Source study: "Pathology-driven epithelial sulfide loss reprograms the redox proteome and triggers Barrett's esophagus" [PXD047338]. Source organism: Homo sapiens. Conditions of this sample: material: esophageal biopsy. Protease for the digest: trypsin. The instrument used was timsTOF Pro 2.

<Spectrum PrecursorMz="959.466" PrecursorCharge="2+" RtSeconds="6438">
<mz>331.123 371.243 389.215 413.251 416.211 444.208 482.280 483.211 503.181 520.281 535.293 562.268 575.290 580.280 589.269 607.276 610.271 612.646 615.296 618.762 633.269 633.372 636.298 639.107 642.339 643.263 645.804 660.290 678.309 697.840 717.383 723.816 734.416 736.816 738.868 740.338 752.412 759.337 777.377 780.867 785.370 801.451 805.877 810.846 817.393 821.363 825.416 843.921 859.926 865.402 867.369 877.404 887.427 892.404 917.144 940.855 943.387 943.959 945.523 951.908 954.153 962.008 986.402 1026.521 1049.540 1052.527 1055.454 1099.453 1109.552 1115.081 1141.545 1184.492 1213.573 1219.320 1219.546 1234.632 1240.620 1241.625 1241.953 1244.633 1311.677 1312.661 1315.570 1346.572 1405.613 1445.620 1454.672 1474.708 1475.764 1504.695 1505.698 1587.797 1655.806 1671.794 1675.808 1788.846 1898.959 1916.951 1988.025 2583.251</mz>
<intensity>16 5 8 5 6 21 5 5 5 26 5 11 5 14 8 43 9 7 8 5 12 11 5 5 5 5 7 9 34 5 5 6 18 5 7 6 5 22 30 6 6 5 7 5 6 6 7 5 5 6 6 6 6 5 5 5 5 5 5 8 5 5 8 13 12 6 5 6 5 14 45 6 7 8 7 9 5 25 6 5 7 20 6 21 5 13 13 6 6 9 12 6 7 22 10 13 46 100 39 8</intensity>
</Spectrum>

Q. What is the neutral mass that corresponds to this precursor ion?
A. From (m/z − 1.00728) × 2 we get 1916.917 Da.

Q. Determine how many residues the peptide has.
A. Length: 16 residues.

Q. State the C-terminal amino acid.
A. F, that is, phenylalanine.

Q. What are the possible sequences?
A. DSQLYAVDYETLTRPF, 0.99

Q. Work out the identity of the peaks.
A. 331.12 (b3), 416.21 (a4), 444.21 (b4), 520.28 (y4), 562.27 (y9-H2O^2), 589.27 (b5-H2O), 607.28 (b5), 633.37 (y5), 660.29 (b6-H2O), 678.31 (b6), 717.38 (y6-NH3), 734.42 (y6), 777.38 (b7), 892.40 (b8), 1026.52 (y8), 1055.45 (b9), 1141.55 (y9), 1184.49 (b10), 1240.62 (y10), 1311.68 (y11), 1474.71 (y12), 1587.80 (y13), 1655.81 (b14)